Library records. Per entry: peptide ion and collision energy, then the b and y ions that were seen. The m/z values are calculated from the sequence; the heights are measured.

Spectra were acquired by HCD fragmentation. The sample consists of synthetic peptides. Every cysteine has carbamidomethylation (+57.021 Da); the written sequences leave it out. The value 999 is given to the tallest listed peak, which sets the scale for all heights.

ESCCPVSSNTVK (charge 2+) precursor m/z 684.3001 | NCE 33
[147.113, 85] = y(1)
[217.082, 56] = b(2)
[246.181, 36] = y(2)
[377.113, 57] = b(3)
[416.232, 66] = y(8)^2
[496.247, 67] = y(9)^2
[548.304, 85] = y(5)
[576.263, 67] = y(10)^2
[635.336, 315] = y(6)
[734.404, 90] = y(7)
[831.457, 999] = y(8)
[991.488, 227] = y(9)
[1151.518, 72] = y(10)

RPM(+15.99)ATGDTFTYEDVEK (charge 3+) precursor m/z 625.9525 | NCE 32
[147.113, 255] = y(1)
[201.102, 13] = b(3)^2
[254.161, 115] = b(2)
[276.155, 246] = y(2)
[287.144, 35] = b(5)^2
[373.169, 40] = b(7)^2
[375.224, 245] = y(3)
[391.682, 111] = y(6)^2
[401.197, 102] = b(3)
[423.692, 236] = b(8)^2
[442.206, 69] = y(7)^2
[472.234, 101] = b(4)
[490.251, 321] = y(4)
[497.227, 33] = b(9)^2
[515.740, 32] = y(8)^2
[547.750, 102] = b(10)^2
[573.281, 163] = b(5)
[619.293, 632] = y(5)
[629.282, 11] = b(11)^2
[630.303, 152] = b(6)
[738.330, 39] = y(13)^2
[745.330, 803] = b(7)
[782.357, 999] = y(6)
[846.377, 910] = b(8)
[883.404, 976] = y(7)
[993.446, 240] = b(9)
[1030.473, 168] = y(8)
[1094.494, 54] = b(10)
[1131.520, 11] = y(9)

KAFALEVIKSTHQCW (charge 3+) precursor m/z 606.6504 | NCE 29
[200.139, 130] = b(2)
[205.097, 999] = y(1)
[330.689, 19] = b(6)^2
[347.208, 57] = b(3)
[365.128, 568] = y(2)
[380.224, 15] = b(7)^2
[409.666, 18] = y(6)^2
[418.245, 84] = b(4)
[473.714, 109] = y(7)^2
[493.186, 162] = y(3)
[530.256, 68] = y(8)^2
[531.329, 138] = b(5)
[579.790, 99] = y(9)^2
[630.245, 142] = y(4)
[644.311, 90] = y(10)^2
[660.372, 277] = b(6)
[663.382, 334] = b(12)^2
[700.853, 128] = y(11)^2
[727.412, 251] = b(13)^2
[731.293, 47] = y(5)
[736.372, 159] = y(12)^2
[759.440, 346] = b(7)
[807.427, 233] = b(14)^2
[809.906, 409] = y(13)^2
[818.325, 286] = y(6)
[845.424, 435] = y(14)^2
[872.524, 133] = b(8)
[946.420, 298] = y(7)
[1059.504, 182] = y(8)
[1158.572, 66] = y(9)
[1287.615, 74] = y(10)

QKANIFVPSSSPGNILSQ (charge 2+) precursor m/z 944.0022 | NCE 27
[147.076, 83] = y(1)
[234.108, 190] = y(2)
[257.161, 9] = b(2)
[328.198, 11] = b(3)
[347.193, 84] = y(3)
[442.241, 19] = b(4)
[460.277, 22] = y(4)
[555.325, 51] = b(5)
[631.341, 8] = y(6)
[702.393, 64] = b(6)
[714.367, 75] = b(14)^2
[728.394, 295] = y(7)
[770.910, 146] = b(15)^2
[801.462, 628] = b(7)
[815.426, 67] = y(8)
[827.452, 86] = b(16)^2
[870.968, 61] = b(17)^2
[898.515, 15] = b(8)
[902.458, 23] = y(9)
[985.547, 16] = b(9)
[989.490, 16] = y(10)
[1072.579, 26] = b(10)
[1086.543, 999] = y(11)
[1159.611, 93] = b(11)
[1185.611, 82] = y(12)
[1313.685, 5] = b(13)
[1332.679, 28] = y(13)
[1427.728, 13] = b(14)
[1540.812, 34] = b(15)
[1653.896, 21] = b(16)

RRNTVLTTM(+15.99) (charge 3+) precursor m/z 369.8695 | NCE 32
[157.108, 63] = b(2)^2
[166.053, 999] = y(1)
[214.130, 88] = b(3)^2
[264.654, 243] = b(4)^2
[267.101, 61] = y(2)
[314.188, 482] = b(5)^2
[370.730, 518] = b(6)^2
[421.254, 275] = b(7)^2
[427.252, 40] = b(3)
[471.778, 68] = b(8)^2
[627.369, 172] = b(5)
[740.453, 74] = b(6)

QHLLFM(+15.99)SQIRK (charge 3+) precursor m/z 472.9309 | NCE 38
[147.113, 103] = y(1)
[266.125, 175] = b(2)
[303.214, 201] = y(2)
[316.198, 66] = y(5)^2
[379.209, 233] = b(3)
[389.716, 51] = y(6)^2
[416.298, 371] = y(3)
[463.250, 100] = y(7)^2
[492.293, 85] = b(4)
[519.792, 19] = y(8)^2
[544.357, 381] = y(4)
[576.334, 16] = y(9)^2
[631.389, 999] = y(5)
[639.361, 120] = b(5)
[778.424, 145] = y(6)
[925.492, 92] = y(7)
[1038.576, 20] = y(8)

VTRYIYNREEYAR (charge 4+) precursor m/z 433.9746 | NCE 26
[175.119, 15] = y(1)
[179.116, 2] = b(3)^2
[201.123, 8] = b(2)
[205.113, 1] = y(3)^2
[246.156, 8] = y(2)
[260.648, 6] = b(4)^2
[313.154, 1] = y(7)^3
[317.190, 3] = b(5)^2
[356.198, 1] = b(8)^3
[357.224, 13] = b(3)
[367.509, 7] = y(8)^3
[399.212, 1] = b(9)^3
[405.204, 1] = y(9)^3
[409.219, 14] = y(3)
[412.206, 11] = y(6)^2
[469.228, 100] = y(7)^2
[511.592, 99] = y(11)^3
[520.288, 30] = b(4)
[538.262, 5] = y(4)
[545.274, 999] = y(12)^3
[550.760, 249] = y(8)^2
[598.315, 1] = b(9)^2
[607.302, 13] = y(9)^2
[633.372, 18] = b(5)
[662.836, 4] = b(10)^2
[667.305, 4] = y(5)
[688.833, 8] = y(10)^2

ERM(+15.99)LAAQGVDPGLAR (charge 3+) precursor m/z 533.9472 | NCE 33
[175.119, 41] = y(1)
[217.097, 6] = b(3)^2
[246.156, 44] = y(2)
[257.161, 202] = y(5)^2
[273.639, 15] = b(4)^2
[286.151, 10] = b(2)
[309.157, 45] = b(5)^2
[314.674, 33] = y(6)^2
[344.676, 27] = b(6)^2
[359.240, 18] = y(3)
[408.705, 13] = b(7)^2
[416.262, 101] = y(4)
[433.186, 26] = b(3)
[437.216, 55] = b(8)^2
[456.749, 3] = y(9)^2
[513.314, 999] = y(5)
[546.270, 63] = b(4)
[617.308, 130] = b(5)
[628.341, 169] = y(6)
[688.345, 129] = b(6)
[727.410, 21] = y(7)
[784.431, 130] = y(8)
[816.403, 40] = b(7)
[873.425, 107] = b(8)
[912.490, 13] = y(9)
[972.493, 7] = b(9)
[983.527, 8] = y(10)
[1087.520, 10] = b(10)

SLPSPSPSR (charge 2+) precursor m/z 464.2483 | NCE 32
[175.119, 21] = y(1)
[201.123, 90] = b(2)
[272.148, 515] = y(5)^2
[315.664, 57] = y(6)^2
[359.204, 122] = y(3)
[364.190, 363] = y(7)^2
[420.732, 4] = y(8)^2
[446.236, 77] = y(4)
[543.289, 999] = y(5)
[630.321, 337] = y(6)
[727.373, 662] = y(7)

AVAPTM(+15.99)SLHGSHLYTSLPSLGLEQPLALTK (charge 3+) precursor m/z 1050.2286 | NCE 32
[147.113, 103] = y(1)
[171.113, 358] = b(2)
[242.150, 140] = b(3)
[248.160, 104] = y(2)
[339.203, 68] = b(4)
[361.245, 94] = y(3)
[432.282, 77] = y(4)
[603.290, 190] = b(12)^2
[642.419, 455] = y(6)
[659.832, 216] = b(13)^2
[674.318, 42] = b(7)
[683.901, 257] = y(13)^2
[741.364, 319] = b(14)^2
[770.477, 79] = y(7)
[791.888, 103] = b(15)^2
[835.404, 171] = b(16)^2
[891.946, 107] = b(17)^2
[899.520, 123] = y(8)
[924.461, 59] = b(9)
[981.482, 32] = b(10)
[1012.604, 98] = y(9)
[1040.530, 100] = b(20)^2
[1068.514, 34] = b(11)
[1069.041, 32] = b(21)^2
[1069.625, 338] = y(10)
[1125.583, 34] = b(22)^2
[1181.642, 59] = y(22)^2
[1182.709, 76] = y(11)
[1269.741, 96] = y(12)
[1318.657, 196] = b(13)
[1366.794, 999] = y(13)
[1454.268, 61] = y(27)^2
[1481.721, 44] = b(14)
[1566.910, 60] = y(15)
[1667.958, 53] = y(16)
[1782.884, 51] = b(17)
[1831.021, 33] = y(17)

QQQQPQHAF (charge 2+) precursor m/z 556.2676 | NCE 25
[166.086, 29] = y(1)
[237.123, 21] = y(2)
[257.124, 210] = b(2)
[300.150, 17] = y(5)^2
[374.182, 167] = y(3)
[385.183, 175] = b(3)
[428.209, 34] = y(7)^2
[438.210, 57] = b(7)^2
[473.728, 75] = b(8)^2
[502.241, 19] = y(4)
[513.242, 58] = b(4)
[599.294, 999] = y(5)
[727.352, 79] = y(6)
[855.411, 126] = y(7)

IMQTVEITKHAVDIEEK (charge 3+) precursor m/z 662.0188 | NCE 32
[147.113, 999] = y(1)
[245.132, 302] = b(2)
[276.155, 304] = y(2)
[373.190, 105] = b(3)
[405.198, 84] = y(3)
[470.740, 96] = y(8)^2
[474.238, 148] = b(4)
[518.282, 386] = y(4)
[585.312, 209] = y(10)^2
[633.309, 340] = y(5)
[641.854, 114] = y(11)^2
[706.375, 449] = y(12)^2
[732.377, 265] = y(6)
[755.909, 412] = y(13)^2
[803.415, 314] = y(7)
[806.433, 760] = y(14)^2
[815.433, 75] = b(7)
[870.462, 585] = y(15)^2
[919.472, 97] = b(16)^2
[935.983, 440] = y(16)^2
[940.473, 533] = y(8)
[1068.568, 155] = y(9)
[1169.616, 192] = y(10)
[1252.672, 76] = b(11)